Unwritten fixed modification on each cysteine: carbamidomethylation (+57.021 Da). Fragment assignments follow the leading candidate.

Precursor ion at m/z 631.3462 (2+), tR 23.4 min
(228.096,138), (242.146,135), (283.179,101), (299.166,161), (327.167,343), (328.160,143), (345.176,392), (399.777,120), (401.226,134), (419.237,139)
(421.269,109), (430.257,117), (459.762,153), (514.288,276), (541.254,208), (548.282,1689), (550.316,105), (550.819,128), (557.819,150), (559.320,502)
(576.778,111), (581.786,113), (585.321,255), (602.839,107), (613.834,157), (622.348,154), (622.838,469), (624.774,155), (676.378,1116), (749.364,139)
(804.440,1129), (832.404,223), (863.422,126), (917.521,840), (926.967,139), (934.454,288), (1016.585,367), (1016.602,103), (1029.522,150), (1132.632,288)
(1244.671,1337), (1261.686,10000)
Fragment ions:
- 228.096: b3-H2O
- 327.167: b4-H2O
- 345.176: b4
- 401.226: PFR internal
- 548.282: y4
- 550.316: y9-H2O++
- 550.819: y9-H2O++ isotope
- 557.819: b10++
- 559.320: y9++
- 602.839: y10++
- 622.348: precursor-H2O++
- 622.838: precursor-NH3++
- 676.378: y5
- 804.440: y6
- 917.521: y7
- 1016.585: y8
- 1261.686: precursor
Top hit: GSTVLQKPFRE
Conf.: 99%
Chemical formula: C56H92N16O17 | Calculated mass: 1260.6826 Da | Bonds covered: 8 of 10 | Protein match: Single domain receiver protein MrrA (mrrA, A0A0H3CCE3) | Protein positions: 97-107 | Observed mass: 1260.678 Da | Cleavage: one end was not made by the enzyme | Order taken from the database: P8-R10

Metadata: The analysed material came from Caulobacter vibrioides NA1000. The peptides come from proteins digested with trypsin. Run on timsTOF Pro.